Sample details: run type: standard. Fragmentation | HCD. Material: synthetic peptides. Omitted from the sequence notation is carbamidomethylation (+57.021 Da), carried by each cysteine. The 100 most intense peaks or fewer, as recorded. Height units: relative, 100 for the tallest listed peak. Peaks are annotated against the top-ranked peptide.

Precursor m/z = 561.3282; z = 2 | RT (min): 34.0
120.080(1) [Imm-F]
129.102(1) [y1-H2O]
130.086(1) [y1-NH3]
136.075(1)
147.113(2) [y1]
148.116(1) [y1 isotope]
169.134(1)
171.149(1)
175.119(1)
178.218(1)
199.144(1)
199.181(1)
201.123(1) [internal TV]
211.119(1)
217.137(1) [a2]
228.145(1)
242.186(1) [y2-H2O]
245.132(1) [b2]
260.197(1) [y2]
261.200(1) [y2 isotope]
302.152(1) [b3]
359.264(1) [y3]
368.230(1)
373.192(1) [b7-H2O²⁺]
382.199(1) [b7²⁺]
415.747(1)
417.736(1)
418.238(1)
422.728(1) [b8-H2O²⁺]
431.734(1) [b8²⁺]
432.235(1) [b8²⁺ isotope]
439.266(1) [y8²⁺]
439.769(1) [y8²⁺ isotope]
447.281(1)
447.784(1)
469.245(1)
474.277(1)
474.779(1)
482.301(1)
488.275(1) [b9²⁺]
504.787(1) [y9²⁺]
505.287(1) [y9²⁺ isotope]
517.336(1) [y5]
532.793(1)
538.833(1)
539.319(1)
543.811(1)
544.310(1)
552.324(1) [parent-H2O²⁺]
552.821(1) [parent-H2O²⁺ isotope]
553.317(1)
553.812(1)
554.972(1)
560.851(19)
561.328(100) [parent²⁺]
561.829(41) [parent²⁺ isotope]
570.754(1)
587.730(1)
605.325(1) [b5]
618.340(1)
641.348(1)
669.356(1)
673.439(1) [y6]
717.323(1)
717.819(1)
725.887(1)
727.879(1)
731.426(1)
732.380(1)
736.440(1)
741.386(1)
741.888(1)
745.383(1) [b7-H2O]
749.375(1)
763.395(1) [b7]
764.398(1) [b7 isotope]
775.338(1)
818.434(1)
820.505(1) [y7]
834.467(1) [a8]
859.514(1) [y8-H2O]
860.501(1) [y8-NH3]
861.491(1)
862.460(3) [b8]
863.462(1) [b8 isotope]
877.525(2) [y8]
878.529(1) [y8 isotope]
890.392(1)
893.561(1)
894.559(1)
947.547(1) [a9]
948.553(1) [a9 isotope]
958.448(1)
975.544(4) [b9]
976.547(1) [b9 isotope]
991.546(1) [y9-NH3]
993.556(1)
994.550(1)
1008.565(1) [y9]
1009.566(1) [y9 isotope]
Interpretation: IMGFRGTVIK (confidence 0.99)
Modifications: none | Backbone bonds with an ion: 8 of 9 | Observed mass: 1120.642 Da